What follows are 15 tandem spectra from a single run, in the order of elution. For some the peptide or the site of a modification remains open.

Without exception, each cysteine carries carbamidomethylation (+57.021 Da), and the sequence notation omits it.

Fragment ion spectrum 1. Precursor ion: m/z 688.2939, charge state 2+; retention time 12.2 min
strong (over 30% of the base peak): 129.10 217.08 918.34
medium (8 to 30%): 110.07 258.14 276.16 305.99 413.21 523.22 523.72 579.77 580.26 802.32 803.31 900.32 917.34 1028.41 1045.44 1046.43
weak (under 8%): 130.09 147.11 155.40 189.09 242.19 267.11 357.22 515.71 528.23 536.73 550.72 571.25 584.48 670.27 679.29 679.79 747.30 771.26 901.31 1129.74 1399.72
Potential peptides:
1. TDIKDDCN[Deamidated]HEK 95%
Chemical formula: C54H86N16O24S | Explained intensity: 76% | Taxon: Clostridioides difficile
Interpreted peaks: y1 147.11 | y2 276.16 | y3 413.21 | y4 528.23 | y6 803.31 | y7 918.34 | y8 1046.43 | y8 2+ 523.72 | y9 2+ 580.26 | b2 217.08 | b9 2+ 550.72 | y1-H2O 129.10 | y1-NH3 130.09 | y2-H2O 258.14 | y5-H2O 670.27 | y7-H2O 900.32 | y7-NH3 901.31 | y8-H2O 1028.41 | y9-H2O 2+ 571.25 | a2 189.09 | prec-H2O 2+ 679.29 | prec-NH3 2+ 679.79 | internal-IK 242.19 | internal-HE 267.11 | internal-DIK 357.22 | H immonium 110.07

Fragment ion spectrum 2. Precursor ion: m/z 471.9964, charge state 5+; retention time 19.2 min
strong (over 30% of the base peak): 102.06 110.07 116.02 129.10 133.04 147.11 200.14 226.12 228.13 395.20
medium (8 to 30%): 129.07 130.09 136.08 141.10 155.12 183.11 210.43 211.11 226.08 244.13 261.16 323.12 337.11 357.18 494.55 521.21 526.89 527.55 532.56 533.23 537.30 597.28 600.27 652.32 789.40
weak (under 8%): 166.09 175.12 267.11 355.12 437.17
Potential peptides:
1. NIENECNCEHEHHDYLNK at M+1 98%
Chemical formula: C95H139N31O36S2 | Explained intensity: 65% | Taxon: Clostridioides difficile
Interpreted peaks: y1 147.11 | y2 261.16 | y4 537.30 | y6 789.40 | y6 2+ 395.20 | y11 3+ 494.55 | y12 3+ 532.56 | b2 228.13 | b3 357.18 | b5 600.27 | y1-H2O 129.10 | y1-NH3 130.09 | y2-NH3 244.13 | b2-NH3 211.11 | a2 200.14 | internal-EH 267.11 | E immonium 102.06 | H immonium 110.07 | C(cam) immonium 133.04 | Y immonium 136.08

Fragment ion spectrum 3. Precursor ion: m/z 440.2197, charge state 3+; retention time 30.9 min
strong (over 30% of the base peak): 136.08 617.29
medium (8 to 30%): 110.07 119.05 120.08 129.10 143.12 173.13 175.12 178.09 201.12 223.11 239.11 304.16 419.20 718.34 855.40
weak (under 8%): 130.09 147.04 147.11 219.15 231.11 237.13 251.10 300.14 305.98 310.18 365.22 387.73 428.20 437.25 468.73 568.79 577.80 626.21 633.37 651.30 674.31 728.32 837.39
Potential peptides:
1. YSLVHTPSEER at M+1 99%
Chemical formula: C57H88N16O20 | Explained intensity: 68% | Taxon: Clostridioides difficile
Interpreted peaks: y1 175.12 | y2 304.16 | y5 617.29 | y6 718.34 | y7 855.40 | y7 2+ 428.20 | y10 2+ 577.80 | b2 251.10 | y7-H2O 837.39 | y7-H2O 2+ 419.20 | y8-H2O 2+ 468.73 | y10-H2O 2+ 568.79 | a2 223.11 | internal-SL-CO 173.13 | internal-SL 201.12 | internal-VH 237.13 | internal-HT 239.11 | internal-SLVH 437.25 | H immonium 110.07 | Y immonium 136.08

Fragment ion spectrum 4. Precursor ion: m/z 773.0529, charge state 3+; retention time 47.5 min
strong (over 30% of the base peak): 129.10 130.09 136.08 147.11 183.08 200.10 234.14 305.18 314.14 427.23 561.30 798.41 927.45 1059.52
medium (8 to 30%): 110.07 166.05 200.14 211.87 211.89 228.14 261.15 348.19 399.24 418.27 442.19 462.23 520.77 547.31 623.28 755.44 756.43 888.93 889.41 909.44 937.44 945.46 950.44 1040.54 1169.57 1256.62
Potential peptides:
1. AQNLIKDNYSELENHEIASK at M+1 95%
Chemical formula: C99H158N28O36 | Explained intensity: 80% | Taxon: Clostridioides difficile
Interpreted peaks: y1 147.11 | y2 234.14 | y3 305.18 | y4 418.27 | y5 547.31 | y7 798.41 | y8 927.45 | y9 1040.54 | y9 2+ 520.77 | y10 1169.57 | y11 1256.62 | y15 2+ 888.93 | y16 2+ 945.46 | b2 200.10 | b3 314.14 | b4 427.23 | y1-H2O 129.10 | y1-NH3 130.09 | y8-H2O 909.44 | b2-NH3 183.08 | a4 399.24 | internal-NL-CO 200.14 | internal-NL 228.14 | H immonium 110.07 | Y immonium 136.08

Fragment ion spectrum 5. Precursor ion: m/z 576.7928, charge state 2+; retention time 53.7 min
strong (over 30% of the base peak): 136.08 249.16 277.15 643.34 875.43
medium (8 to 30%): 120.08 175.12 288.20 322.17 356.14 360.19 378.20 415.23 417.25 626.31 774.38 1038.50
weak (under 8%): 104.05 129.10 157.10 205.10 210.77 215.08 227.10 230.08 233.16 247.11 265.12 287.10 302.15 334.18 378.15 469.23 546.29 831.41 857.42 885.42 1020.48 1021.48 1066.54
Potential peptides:
1. LYTMPEEIR at M+1 99%
Chemical formula: C51H82N12O16S | Explained intensity: 87% | Taxon: Clostridioides difficile
Interpreted peaks: y1 175.12 | y2 288.20 | y3 417.25 | y4 546.29 | y5 643.34 | y5 2+ 322.17 | y6 774.38 | y7 875.43 | y8 1038.50 | b2 277.15 | b3 378.20 | y5-NH3 626.31 | y7-H2O 857.42 | y8-H2O 1020.48 | b3-H2O 360.19 | a2 249.16 | internal-PE 227.10 | internal-YT-H2O 247.11 | internal-YT 265.12 | internal-PEE 356.14 | internal-PEEI 469.23 | M immonium 104.05 | Y immonium 136.08 | y8-H2O isotope 1021.48

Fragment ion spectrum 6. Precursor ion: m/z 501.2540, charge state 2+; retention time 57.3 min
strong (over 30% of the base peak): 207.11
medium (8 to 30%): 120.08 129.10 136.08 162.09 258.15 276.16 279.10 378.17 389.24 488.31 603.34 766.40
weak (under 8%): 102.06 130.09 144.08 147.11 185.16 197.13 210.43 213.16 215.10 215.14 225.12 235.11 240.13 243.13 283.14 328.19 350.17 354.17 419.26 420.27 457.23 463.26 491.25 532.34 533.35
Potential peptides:
1. SFYDVIEK at M+1 99%
Chemical formula: C47H69N9O15 | Explained intensity: 87%
Interpreted peaks: y1 147.11 | y2 276.16 | y3 389.24 | y4 488.31 | y5 603.34 | y6 766.40 | y7 2+ 457.23 | b2 235.11 | y1-H2O 129.10 | y1-NH3 130.09 | y2-H2O 258.15 | a2 207.11 | internal-VI-CO 185.16 | internal-VI 213.16 | internal-DV 215.10 | internal-IE-CO 215.14 | internal-IE-H2O 225.12 | internal-IE 243.13 | internal-YD 279.10 | internal-DVI 328.19 | internal-YDV 378.17 | internal-YDVI 491.25 | E immonium 102.06 | F immonium 120.08 | Y immonium 136.08

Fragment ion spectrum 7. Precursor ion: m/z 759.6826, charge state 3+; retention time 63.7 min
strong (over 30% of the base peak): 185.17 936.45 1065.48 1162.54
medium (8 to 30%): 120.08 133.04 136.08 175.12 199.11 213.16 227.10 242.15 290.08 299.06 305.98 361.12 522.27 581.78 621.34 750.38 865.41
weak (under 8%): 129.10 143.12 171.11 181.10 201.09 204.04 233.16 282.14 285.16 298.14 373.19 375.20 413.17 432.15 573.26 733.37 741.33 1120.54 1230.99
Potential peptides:
1. LVCEAAN[Deamidated]GPTTPEADEVFAER 90%
Chemical formula: C96H149N25O37S | Explained intensity: 83% | Taxon: Clostridioides difficile
Interpreted peaks: y1 175.12 | y3 375.20 | y4 522.27 | y5 621.34 | y6 750.38 | y7 865.41 | y8 936.45 | y9 1065.48 | y10 1162.54 | y10 2+ 581.78 | b2 213.16 | b3 373.19 | b5 573.26 | b7-H2O 741.33 | a2 185.17 | internal-PT-CO 171.11 | internal-PT-H2O 181.10 | internal-PT 199.11 | internal-EA 201.09 | internal-PE 227.10 | internal-CE 290.08 | internal-PEA 298.14 | internal-CEA 361.12 | internal-PEAD 413.17 | internal-CEAA 432.15 | F immonium 120.08 | C(cam) immonium 133.04

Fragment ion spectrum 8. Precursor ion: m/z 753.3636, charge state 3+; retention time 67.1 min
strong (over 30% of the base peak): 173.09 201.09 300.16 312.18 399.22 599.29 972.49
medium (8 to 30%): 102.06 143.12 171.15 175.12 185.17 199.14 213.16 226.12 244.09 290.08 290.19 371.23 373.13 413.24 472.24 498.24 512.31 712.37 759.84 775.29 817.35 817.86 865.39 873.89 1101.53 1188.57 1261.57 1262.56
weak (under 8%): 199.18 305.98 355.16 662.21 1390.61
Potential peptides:
1. AEVVILN[Deamidated]GAECEPYLTADHR 90%
Chemical formula: C97H152N26O34S | Explained intensity: 82% | Taxon: Clostridioides difficile
Interpreted peaks: y1 175.12 | y2 312.18 | y4 498.24 | y5 599.29 | y6 712.37 | y8 972.49 | y9 1101.53 | y10 1261.57 | y11 1390.61 | y13 2+ 759.84 | y14 2+ 817.35 | y15 2+ 873.89 | b2 201.09 | b3 300.16 | b4 399.22 | b5 512.31 | a2 173.09 | a4 371.23 | internal-VV-CO 171.15 | internal-VI-CO 185.17 | internal-VV 199.14 | internal-VI 213.16 | internal-N[Deamidated]GA 244.09 | internal-EC 290.08 | internal-N[Deamidated]GAE 373.13 | E immonium 102.06

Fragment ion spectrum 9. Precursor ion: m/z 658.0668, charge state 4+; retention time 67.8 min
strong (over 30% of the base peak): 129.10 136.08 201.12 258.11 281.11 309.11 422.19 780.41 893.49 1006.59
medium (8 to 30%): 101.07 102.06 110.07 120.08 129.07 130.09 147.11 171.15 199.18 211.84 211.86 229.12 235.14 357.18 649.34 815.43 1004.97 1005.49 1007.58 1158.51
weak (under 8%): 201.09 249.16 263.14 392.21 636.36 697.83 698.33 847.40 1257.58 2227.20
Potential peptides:
1. GAEVVYSDIADIHVSGHACQEELK at M+2 90%
Chemical formula: C112H175N31O40S | Explained intensity: 38% | Taxon: Clostridioides difficile
Interpreted peaks: y1 147.11 | y10 1158.51 | y11 1257.58 | y12 2+ 697.83 | y15 2+ 847.40 | y18 2+ 1004.97 | b2 129.07 | b3 258.11 | b4 357.18 | b10 1005.49 | y1-H2O 129.10 | y1-NH3 130.09 | a2 101.07 | E immonium 102.06 | H immonium 110.07 | Y immonium 136.08 | y12 2+ isotope 698.33

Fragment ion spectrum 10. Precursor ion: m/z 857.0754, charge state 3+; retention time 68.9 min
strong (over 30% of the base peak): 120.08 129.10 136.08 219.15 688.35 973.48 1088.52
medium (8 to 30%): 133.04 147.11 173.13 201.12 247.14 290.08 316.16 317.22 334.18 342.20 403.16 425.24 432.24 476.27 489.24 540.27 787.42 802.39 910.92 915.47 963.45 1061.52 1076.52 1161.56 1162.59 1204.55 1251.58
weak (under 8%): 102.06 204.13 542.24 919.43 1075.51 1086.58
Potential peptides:
1. IKDTSEQLCELYDGEVPDSLEK at M+1 99%
Chemical formula: C109H174N26O43S | Explained intensity: 63% | Taxon: Clostridioides difficile
Interpreted peaks: y1 147.11 | y4 476.27 | y6 688.35 | y7 787.42 | y9 973.48 | y10 1088.52 | y11 1251.58 | b7 802.39 | b8 915.47 | b9 1075.51 | b10 1204.55 | y1-H2O 129.10 | internal-SL-CO 173.13 | internal-SL 201.12 | internal-CE 290.08 | internal-LCE 403.16 | internal-PDSLE 542.24 | E immonium 102.06 | C(cam) immonium 133.04 | Y immonium 136.08 | b9 isotope 1076.52

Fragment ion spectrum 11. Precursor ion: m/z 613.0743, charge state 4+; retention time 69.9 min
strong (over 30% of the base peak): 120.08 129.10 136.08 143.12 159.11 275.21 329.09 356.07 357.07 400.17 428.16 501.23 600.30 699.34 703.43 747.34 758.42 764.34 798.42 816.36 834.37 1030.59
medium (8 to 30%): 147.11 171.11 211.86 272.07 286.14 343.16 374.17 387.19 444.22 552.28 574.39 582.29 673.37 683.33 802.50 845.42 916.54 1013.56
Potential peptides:
1. KENEVM[Oxidation]SVGLDTVNNVESLVKK at M+1 99%
Chemical formula: C103H178N28O38S | Explained intensity: 64%
Interpreted peaks: y1 147.11 | y2 275.21 | y5 574.39 | y6 703.43 | y7 802.50 | y8 916.54 | y9 1030.59 | y12 2+ 673.37 | y14 2+ 758.42 | b4 501.23 | b5 600.30 | b6 747.34 | b6 2+ 374.17 | b7 834.37 | b10 2+ 552.28 | y1-H2O 129.10 | y9-NH3 1013.56 | b5-H2O 582.29 | b6-CH4SO 683.33 | b7-H2O 816.36 | internal-GL-CO 143.12 | internal-GL 171.11 | internal-GLD 286.14 | internal-NEV 343.16 | internal-GLDT 387.19

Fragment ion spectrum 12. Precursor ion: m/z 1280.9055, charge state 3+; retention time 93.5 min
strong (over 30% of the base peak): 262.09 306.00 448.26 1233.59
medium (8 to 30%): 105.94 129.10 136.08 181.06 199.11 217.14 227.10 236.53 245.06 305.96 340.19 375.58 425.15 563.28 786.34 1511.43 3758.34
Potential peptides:
1. NM[Oxidation]YPTDLNYYKELDAEPEIMCPGGSCIVDPFGK at M+1 60%
Interpreted peaks: y4 448.26 | y5 563.28 | y12 1233.59 | b2 262.09 | b3 425.15 | y1-H2O 129.10 | b2-NH3 245.06 | internal-PT 199.11 | internal-EP 227.10 | internal-PEI 340.19 | Y immonium 136.08

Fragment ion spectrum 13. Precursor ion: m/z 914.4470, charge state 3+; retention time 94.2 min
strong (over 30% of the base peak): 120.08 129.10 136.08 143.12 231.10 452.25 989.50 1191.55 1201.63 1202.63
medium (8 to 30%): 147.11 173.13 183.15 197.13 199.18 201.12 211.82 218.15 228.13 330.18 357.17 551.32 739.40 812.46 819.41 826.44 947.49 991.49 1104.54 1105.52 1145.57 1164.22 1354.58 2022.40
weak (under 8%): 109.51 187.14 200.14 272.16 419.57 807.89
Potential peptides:
1. ISFYVLHSPLDNYSDYSTSVSFAK at M+1 90%
Chemical formula: C127H182N28O40 | Explained intensity: 51% | Taxon: Clostridioides difficile
Interpreted peaks: y1 147.11 | y2 218.15 | y4 452.25 | y5 551.32 | y7 739.40 | y8 826.44 | y9 989.50 | y10 1104.54 | y11 1191.55 | b2 201.12 | b8 947.49 | y1-H2O 129.10 | y2-H2O 200.14 | b3-H2O 330.18 | a2 173.13 | F immonium 120.08 | Y immonium 136.08

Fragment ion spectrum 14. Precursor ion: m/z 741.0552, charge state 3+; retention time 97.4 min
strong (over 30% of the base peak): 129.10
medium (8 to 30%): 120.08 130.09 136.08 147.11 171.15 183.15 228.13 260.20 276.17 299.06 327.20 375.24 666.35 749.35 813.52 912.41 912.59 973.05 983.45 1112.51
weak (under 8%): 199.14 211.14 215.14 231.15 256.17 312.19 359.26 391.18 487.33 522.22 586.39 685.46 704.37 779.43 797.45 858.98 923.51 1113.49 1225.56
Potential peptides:
1. VVPLTPTSSILEAYNLMDEK at M+1 90%
Chemical formula: C99H162N22O33S | Explained intensity: 53% | Taxon: Clostridioides difficile
Interpreted peaks: y1 147.11 | y3 391.18 | y4 522.22 | y6 749.35 | y7 912.41 | y8 983.45 | y9 1112.51 | y10 1225.56 | b2 199.14 | y1-H2O 129.10 | y1-NH3 130.09 | a2 171.15 | internal-PLT 312.19 | Y immonium 136.08

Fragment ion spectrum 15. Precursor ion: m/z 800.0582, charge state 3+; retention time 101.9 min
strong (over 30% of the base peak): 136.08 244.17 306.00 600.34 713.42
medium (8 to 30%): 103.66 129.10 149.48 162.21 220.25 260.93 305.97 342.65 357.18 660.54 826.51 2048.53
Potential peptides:
1. LTVGDFTTDDDIDYILENLPK at M+1 60%
Interpreted peaks: y2 244.17 | y5 600.34 | y6 713.42 | y7 826.51 | y1-H2O 129.10 | internal-LEN 357.18 | Y immonium 136.08

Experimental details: The sample was sourced from Clostridioides difficile 630. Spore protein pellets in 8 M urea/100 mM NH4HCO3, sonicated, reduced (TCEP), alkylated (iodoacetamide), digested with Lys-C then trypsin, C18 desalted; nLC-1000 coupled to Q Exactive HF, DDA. Conditions of this sample: strain: 630; material: spores; extract: total spore proteins, urea 8 M. Digestion: trypsin. Spectra from Q Exactive HF, fragmentation method HCD.